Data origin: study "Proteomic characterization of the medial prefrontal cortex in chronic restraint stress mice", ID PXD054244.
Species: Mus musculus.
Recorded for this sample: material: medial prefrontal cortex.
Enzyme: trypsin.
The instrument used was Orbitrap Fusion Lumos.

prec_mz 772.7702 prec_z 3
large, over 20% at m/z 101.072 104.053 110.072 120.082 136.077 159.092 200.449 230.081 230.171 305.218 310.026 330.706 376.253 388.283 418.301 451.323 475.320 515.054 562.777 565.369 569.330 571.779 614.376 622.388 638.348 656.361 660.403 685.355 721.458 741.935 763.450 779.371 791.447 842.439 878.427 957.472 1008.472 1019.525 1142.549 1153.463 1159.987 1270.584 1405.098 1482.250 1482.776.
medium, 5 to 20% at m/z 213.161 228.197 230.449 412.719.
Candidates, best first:
  [TMTpro]-TYSWDNAQVLLVGNK[TMTpro]	0.65
  [TMTpro]-TYSWDNAQVILVGNK[TMTpro]	0.30
Mass alone cannot separate the I and L versions.
Fragment annotation for the first candidate: immonium Q at 101.072; immonium Y at 136.077; immonium W at 159.092; intact tag at 305.218; y1 at 451.323; y2 at 565.369; b2 at 569.330; y3 at 622.388; b3-H2O at 638.348; b3 at 656.361; y4 at 721.458; b4 at 842.439; b5 at 957.472; b7 at 1142.549; b10 at 1482.776